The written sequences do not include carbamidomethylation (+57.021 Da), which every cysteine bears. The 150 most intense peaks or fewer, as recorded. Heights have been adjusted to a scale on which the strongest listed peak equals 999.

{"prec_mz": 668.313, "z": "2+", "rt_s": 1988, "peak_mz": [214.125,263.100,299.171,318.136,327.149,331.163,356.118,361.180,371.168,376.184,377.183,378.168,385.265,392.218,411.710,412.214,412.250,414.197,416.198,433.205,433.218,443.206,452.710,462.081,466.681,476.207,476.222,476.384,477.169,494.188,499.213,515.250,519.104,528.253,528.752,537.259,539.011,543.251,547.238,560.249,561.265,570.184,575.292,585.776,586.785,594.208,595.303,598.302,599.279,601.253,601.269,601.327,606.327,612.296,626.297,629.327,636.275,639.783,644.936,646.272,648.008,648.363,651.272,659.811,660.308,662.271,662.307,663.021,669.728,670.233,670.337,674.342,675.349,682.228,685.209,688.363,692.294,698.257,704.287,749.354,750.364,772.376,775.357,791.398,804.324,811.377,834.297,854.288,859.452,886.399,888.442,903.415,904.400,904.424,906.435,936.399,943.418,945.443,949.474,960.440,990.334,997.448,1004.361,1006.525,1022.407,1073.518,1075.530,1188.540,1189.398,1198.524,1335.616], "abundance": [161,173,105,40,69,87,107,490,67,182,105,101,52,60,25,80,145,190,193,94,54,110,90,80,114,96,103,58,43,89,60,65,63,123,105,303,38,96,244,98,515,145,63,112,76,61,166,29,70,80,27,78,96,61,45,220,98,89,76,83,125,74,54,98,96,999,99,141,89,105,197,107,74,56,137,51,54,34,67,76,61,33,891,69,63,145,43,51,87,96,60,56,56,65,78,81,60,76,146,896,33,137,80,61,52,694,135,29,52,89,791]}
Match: FDLGQIDADGRE
Confidence in the match: 0.99
Modified residues: none
Intensity explained: 53%
Bonds covered: 9 of 11
Source protein: DnaJ-class molecular chaperone (CCNA_02860, A0A0H3CBN0)
Protein's organism: Caulobacter vibrioides
Order taken from the database: F1-D2, G10-R11
Annotation: b2 263.100, LGQ internal 299.171, y3 361.180, b3 376.184, LGQI internal 412.250, DLGQ internal 414.197, b4 433.205, y8-H2O++ 443.206, y4 476.207, y10-H2O++ 528.253, y10-H2O++ isotope 528.752, y10++ 537.259, b5-H2O 543.251, y5 547.238, b5 561.265, b11-H2O++ 585.776, y6 662.271, b6 674.342, b6 isotope 675.349, y7 775.357, y8-NH3 886.399, y8 903.415, y9-NH3 943.418, y9 960.440, y10 1073.518, b11 1188.540, parent 1335.616

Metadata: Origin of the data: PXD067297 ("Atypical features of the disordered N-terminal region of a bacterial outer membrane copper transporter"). This sample is of Caulobacter vibrioides NA1000 origin. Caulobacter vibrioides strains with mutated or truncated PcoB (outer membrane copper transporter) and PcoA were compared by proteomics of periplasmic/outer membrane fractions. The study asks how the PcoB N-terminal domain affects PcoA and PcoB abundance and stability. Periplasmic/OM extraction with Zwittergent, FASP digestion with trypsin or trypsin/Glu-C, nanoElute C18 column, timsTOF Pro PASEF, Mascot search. Digestion: trypsin. MS used: timsTOF Pro.